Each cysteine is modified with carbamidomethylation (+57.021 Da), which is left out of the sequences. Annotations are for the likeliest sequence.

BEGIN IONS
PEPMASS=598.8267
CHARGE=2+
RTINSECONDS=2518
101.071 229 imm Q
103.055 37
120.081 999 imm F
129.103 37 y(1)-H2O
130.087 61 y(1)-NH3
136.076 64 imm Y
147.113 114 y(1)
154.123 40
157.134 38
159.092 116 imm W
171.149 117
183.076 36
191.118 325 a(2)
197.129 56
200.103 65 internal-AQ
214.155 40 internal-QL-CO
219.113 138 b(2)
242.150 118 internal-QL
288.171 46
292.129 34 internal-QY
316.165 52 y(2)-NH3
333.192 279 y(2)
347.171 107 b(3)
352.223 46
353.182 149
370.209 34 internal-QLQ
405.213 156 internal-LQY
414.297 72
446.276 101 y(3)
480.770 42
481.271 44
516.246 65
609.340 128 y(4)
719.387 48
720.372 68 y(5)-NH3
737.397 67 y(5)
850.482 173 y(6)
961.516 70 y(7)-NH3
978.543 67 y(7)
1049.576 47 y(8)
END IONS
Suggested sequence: FAQLQYLWK, 99%
PTMs: none
Theoretical neutral mass: 1195.6390 Da
Precursor error: -0.1 ppm
Bond coverage: 8 of 8
Protein match: Solute carrier family 66 member 3 (Slc66a3, Q8C6U2)
Residues: 130-138
Taxon: Mus musculus
Neutral mass: 1195.639 Da
Residues the ladder does not order: none

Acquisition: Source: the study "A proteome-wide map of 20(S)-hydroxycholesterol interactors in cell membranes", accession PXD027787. Species sampled: Mus musculus. Conditions of this sample: strain: NIH3T3; material: cell lysate; extract: biotinylated 20(S)-hydroxycholesterol probe pulldown. The peptides result from digestion with trypsin. The fragments were produced by HCD.